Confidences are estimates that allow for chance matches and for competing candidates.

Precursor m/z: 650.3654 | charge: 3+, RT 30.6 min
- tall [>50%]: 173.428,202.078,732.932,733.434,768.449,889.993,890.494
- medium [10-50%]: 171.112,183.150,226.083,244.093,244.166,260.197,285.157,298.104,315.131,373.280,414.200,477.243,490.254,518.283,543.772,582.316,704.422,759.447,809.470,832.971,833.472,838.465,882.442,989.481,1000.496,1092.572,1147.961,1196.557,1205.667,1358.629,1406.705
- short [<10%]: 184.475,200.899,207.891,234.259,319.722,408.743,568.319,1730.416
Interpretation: AVNEAGPSRPSATAGPIIIK
Assignment confidence: highly likely, 90%
Monoisotopic mass: 1948.0742 Da; Matched intensity: 56%; Cleavages seen: 9 of 19; Measured neutral mass: 1948.074 Da
Assigned peaks:
ion	m/z
b2	171.112
y2	260.197
b3	285.157
internal NEA	315.131
y3	373.280
b4	414.200
b10^2	490.254
y14^2	704.422
y15^2	732.932
y15^2 M+1	733.434
y16-18^2	759.447
y16^2	768.449
y17^2	832.971
b9	882.442
y18^2	889.993
y18^2 M+1	890.494

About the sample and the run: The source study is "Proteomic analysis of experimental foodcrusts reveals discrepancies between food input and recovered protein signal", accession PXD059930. Salmon, beef fat and beetroot were mixed in 20% steps (21 mixtures), cooked repeatedly in ceramic vessels and the charred foodcrust was sampled after the 1st, 5th and 9th cooking and after 52 days of burial. Proteomics tested how well the recovered proteins reflect the food input. This deposit holds a few food reference runs and a foodcrust run. The proteins underwent trypsin digestion. For these measurements the instrument was Orbitrap Fusion and fragmentation was done by HCD.